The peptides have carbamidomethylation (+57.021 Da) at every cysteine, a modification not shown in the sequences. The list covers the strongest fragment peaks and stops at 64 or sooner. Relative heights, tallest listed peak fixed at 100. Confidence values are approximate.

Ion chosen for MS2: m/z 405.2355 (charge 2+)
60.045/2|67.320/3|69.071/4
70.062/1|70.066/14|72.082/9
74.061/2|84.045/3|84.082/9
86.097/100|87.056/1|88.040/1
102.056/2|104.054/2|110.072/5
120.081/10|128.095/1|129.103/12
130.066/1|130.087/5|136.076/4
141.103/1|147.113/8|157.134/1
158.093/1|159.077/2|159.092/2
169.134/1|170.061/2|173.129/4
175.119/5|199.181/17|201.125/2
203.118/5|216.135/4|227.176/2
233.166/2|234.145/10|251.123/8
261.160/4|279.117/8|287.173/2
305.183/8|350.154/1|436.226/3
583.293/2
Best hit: IIFMASK
Certainty: 0.99
Alternative assignments: nothing close
Modified residues: none; Calculated mass: 808.4517 Da; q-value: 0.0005; Protein: FACT complex subunit SPT16 (SUPT16H, Q9Y5B9); Taxon: Homo sapiens; Order taken from the database: none
Assignments:
imm S 60.045
imm K-NH3 84.082
imm L/I 86.097
imm M 104.054
imm F 120.081
y1-H2O 129.103
y1-NH3 130.087
y1 147.113
AS internal 159.077
a2 199.181
y2-H2O 216.135
b2 227.176
IF-CO internal 233.166
y2 234.145
FM-CO internal 251.123
IF internal 261.160
FM internal 279.117
y3-H2O 287.173
y3 305.183
FMA internal 350.154
y4 436.226
y5 583.293

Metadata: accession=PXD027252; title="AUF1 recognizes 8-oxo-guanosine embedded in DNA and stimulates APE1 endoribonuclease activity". Taxonomy: Homo sapiens. Experimental condition: treatment: bait: dsDNA with 8-oxo-riboG. The peptides come from proteins digested with trypsin. Note that the data were acquired on Q Exactive with HCD fragmentation.